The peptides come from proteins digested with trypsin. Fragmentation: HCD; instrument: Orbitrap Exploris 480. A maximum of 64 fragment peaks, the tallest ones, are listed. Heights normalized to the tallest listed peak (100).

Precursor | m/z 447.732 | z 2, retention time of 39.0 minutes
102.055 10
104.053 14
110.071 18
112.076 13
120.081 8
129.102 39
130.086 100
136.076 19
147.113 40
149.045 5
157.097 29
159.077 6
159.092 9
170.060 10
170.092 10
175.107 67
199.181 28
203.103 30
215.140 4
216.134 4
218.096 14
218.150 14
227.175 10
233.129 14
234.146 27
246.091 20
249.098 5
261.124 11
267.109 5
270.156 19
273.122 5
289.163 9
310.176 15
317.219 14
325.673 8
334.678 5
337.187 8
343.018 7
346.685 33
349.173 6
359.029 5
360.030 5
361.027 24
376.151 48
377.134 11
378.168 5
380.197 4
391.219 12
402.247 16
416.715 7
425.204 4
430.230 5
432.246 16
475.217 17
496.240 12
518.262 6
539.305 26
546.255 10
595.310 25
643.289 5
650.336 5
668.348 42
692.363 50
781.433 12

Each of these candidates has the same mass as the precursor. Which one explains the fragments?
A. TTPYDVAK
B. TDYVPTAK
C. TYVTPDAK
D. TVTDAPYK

Choice A (TTPYDVAK). Ion matches (b and y): 8 for A, 2 for B, 3 for C and 2 for D.

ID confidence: 0.99
Fragment ions:
ion	m/z
y1-H2O	129.102
y1-NH3	130.086
Y immonium	136.076
y1	147.113
a2	175.107
b2	203.103
y2	218.150
y3	317.219
y6(2+)	346.685
internal-PYD	376.151
internal-YDV	378.168
y4	432.246
internal-PYDV	475.217
internal-PYDVA	546.255
y5	595.310
y6	692.363
Another precursor seems to contribute: LLEHLNR (2+, m/z 447.76): b2 227.175, y2 289.163, y3 402.247, y4 539.305, y5 668.348, y6 781.433